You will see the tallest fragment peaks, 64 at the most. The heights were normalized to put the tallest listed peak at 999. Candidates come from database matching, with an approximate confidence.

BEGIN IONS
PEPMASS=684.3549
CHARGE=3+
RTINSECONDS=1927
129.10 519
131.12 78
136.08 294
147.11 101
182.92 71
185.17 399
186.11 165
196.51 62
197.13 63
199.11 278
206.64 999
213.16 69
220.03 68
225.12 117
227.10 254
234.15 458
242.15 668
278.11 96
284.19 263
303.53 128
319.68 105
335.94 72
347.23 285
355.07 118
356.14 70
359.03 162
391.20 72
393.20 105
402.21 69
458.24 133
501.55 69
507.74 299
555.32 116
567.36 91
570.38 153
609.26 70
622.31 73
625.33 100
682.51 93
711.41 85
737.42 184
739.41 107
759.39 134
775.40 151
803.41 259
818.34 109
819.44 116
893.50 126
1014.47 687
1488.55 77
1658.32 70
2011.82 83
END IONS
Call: VLRGEM(ox)TPEEGVNYIISK (high)
Molecular formula: C89H147N23O30S
Bonds covered: 8 of 17
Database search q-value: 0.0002
Source protein: ABC transporter substrate-binding protein (PFDSM3638_00520, A0A5C0XMH1)
Position in protein: 497-514
Protein's organism: Pyrococcus furiosus
Peak assignments: 129.10 -> y1-18; 234.15 -> y2; 185.17 -> a2; 136.08 -> imm(Y); 347.23 -> y3; 803.41 -> b7; 737.42 -> y6; 893.50 -> y8; 555.32 -> b5; 393.20 -> b7-18^2; 147.11 -> y1; 391.20 -> internal NYI; 356.14 -> internal PEE; 402.21 -> b7^2; 213.16 -> b2

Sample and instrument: The biological source of the sample is Pyrococcus furiosus. The digesting enzyme was trypsin. Spectra from Q Exactive HF.